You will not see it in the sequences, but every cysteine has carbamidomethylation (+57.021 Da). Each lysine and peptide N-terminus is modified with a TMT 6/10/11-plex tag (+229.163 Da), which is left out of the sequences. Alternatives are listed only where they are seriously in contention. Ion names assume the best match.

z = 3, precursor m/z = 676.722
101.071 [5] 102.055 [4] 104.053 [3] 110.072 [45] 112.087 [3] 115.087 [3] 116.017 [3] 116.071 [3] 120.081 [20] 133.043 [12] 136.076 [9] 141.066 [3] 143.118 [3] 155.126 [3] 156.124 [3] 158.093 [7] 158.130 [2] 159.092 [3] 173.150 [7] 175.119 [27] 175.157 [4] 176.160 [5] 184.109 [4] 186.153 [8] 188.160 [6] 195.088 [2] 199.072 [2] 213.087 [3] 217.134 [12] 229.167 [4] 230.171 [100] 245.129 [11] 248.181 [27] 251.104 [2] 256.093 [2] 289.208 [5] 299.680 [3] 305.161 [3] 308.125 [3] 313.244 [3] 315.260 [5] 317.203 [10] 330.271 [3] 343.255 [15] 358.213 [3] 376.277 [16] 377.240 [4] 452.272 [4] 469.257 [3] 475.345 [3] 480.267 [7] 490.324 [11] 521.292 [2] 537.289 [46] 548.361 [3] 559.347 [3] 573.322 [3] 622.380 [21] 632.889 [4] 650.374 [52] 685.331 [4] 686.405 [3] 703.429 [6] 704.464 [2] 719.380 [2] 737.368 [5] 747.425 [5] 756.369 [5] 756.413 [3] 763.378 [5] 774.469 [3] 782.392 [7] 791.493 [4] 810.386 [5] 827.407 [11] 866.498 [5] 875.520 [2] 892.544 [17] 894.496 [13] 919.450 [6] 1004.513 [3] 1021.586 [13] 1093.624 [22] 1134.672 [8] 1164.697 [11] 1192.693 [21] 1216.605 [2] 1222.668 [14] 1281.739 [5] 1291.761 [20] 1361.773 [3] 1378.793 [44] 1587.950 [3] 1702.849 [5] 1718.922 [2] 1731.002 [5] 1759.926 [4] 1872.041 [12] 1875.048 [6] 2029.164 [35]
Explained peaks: imm. E 102.055, imm. R-17 112.087, imm. F 120.081, imm. Y 136.076, y1-17 158.093, y1 175.119, whole tag 230.171, a1 289.208, b1 317.203, internal IPF 358.213, a2 452.272, b2 480.267, b3 537.289, a4 622.380, b4 650.374, y4 704.464, b5 747.425, y5-17 774.469, y5 791.493, a6 866.498, y6-17 875.520, y6 892.544, b6 894.496, y7 1021.586, y8 1134.672, y9 1281.739, y10-17 1361.773, y10 1378.793
Hits: {"SYGIPFIETSAKTR": 0.99}
Share of listed intensity explained: 47%
Backbone bonds with an ion: 11 of 13
Precursor neutral mass: 2027.144 Da
Order taken from the database: A11-T13

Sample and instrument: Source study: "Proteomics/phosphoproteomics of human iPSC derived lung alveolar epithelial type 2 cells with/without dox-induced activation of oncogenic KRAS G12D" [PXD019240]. The sample is from Homo sapiens. The sample: strain: iPSC line with NKX2-1 GFP and SFTPC tdTomato reporters; material: iPSC-derived alveolar epithelial type 2 cells; genotype: doxycycline-inducible KRAS G12D in AAVS1; extract: whole proteome; tmt mix: doxycycline vs vehicle. Enzymatic digestion was performed using trypsin. Data were collected on Q Exactive HF-X. Multiply charged fragments may be listed at their singly charged m/z, since the data were charge-deconvoluted.